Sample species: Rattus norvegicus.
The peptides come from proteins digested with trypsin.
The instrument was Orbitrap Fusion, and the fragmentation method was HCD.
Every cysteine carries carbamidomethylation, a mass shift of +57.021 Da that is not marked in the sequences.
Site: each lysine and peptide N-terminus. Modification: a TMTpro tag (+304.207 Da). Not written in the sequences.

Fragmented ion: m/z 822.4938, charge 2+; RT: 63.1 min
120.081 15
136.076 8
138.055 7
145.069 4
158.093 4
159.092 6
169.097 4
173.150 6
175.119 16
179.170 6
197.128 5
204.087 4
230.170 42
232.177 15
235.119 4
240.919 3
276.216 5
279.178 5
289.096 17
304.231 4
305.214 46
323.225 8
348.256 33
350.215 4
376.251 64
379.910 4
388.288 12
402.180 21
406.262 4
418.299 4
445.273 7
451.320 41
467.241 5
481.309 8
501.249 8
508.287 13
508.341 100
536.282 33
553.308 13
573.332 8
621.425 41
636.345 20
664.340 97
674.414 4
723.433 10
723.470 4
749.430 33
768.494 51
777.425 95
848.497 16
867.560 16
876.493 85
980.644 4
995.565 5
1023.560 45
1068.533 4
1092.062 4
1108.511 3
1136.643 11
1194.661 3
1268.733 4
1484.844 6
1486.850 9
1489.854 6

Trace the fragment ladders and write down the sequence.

The precursor is at m/z 822.4938, its charge is 2+, and its neutral mass is 1642.973 Da.

The y series is read from the C-terminus and starts from water plus a proton (19.018):
y1 451.320: +432.302 = K(+304.21)
y2 508.341: +57.021 = G
y3 621.425: +113.084 = L/I
y4 768.494: +147.069 = F
y5 867.560: +99.066 = V
y6 980.644: +113.084 = L/I
y8 1268.733: +288.089 = a mass that would fit C(+57.02) + Q
MH+ exceeds the last y ion by 375.25, corresponding to A with the terminal +304.21

Reading from the N-terminal end, the b series starts at a proton (1.007):
b1 376.251: +375.244 = A with the terminal +304.21
b2 536.282: +160.031 = C(+57.02)
b3 664.340: +128.058 = Q
b4 777.425: +113.085 = L/I
b5 876.493: +99.068 = V
b6 1023.560: +147.067 = F
b7 1136.643: +113.083 = L/I
Step from the final b ion to the whole peptide (MH+ - H2O): 489.33 = a mass that would fit G + K(+304.21)

matched_peptide = ACQLVFIGK; calculated_mass = 1642.973 Da. These steps cannot tell L from I.

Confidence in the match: 0.99
Ions assigned:
  120.08 imm(F)
  289.10 int. CQ
  305.21 intact tag
  348.26 a1
  376.25 b1
  402.18 int. CQL
  451.32 y1
  501.25 int. CQLV
  508.29 a2
  508.34 y2
  536.28 b2
  621.43 y3
  636.35 a3
  664.34 b3
  749.43 a4
  768.49 y4
  777.43 b4
  848.50 a5
  867.56 y5
  876.49 b5
  980.64 y6
  995.57 a6
  1023.56 b6
  1136.64 b7
  1268.73 y8